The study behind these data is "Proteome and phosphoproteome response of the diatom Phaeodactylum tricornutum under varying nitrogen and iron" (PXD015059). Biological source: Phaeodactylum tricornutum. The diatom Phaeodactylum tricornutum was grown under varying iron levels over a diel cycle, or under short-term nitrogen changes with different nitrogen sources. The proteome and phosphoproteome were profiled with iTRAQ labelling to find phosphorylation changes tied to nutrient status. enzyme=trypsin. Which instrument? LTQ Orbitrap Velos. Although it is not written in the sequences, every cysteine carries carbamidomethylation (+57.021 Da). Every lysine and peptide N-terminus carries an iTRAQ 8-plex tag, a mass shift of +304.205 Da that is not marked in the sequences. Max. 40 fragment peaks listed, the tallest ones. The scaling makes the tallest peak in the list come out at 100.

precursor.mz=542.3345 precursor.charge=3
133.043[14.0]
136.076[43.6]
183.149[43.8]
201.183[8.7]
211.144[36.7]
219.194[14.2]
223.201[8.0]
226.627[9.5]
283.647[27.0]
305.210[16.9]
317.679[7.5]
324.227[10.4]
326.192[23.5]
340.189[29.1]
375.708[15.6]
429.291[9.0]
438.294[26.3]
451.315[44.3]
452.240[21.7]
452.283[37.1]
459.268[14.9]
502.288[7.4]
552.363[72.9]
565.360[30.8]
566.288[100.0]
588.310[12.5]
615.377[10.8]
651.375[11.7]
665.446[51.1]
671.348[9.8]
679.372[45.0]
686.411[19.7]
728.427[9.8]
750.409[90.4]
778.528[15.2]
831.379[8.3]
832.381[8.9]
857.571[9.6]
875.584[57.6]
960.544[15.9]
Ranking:
  M[Oxidation]NLAPLLTK (confidence 0.99)
Modifications: oxidation on M1; Formula: C59[13C]14H129N17[15N]2O19S; Calculated mass: 1623.9843 Da; Precursor error: -1.6 ppm; Explained intensity: 66%; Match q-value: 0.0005; Organism: Phaeodactylum tricornutum; Precursor neutral mass: 1623.982 Da; Order taken from the database: M1-N2
Fragment annotation: 451.315 y1, 552.363 y2, 665.446 y3, 778.528 y4, 875.584 y5, 438.294 y5^2+, 566.288 b2, 679.372 b3, 750.409 b4, 960.544 b6, 857.571 y5-18, 429.291 y5-18^2+, 502.288 b2-64, 615.377 b3-64, 686.411 b4-64, 651.375 a3, 183.149 internal-PL-28, 211.144 internal-PL, 324.227 internal-PLL, 305.210 intact tag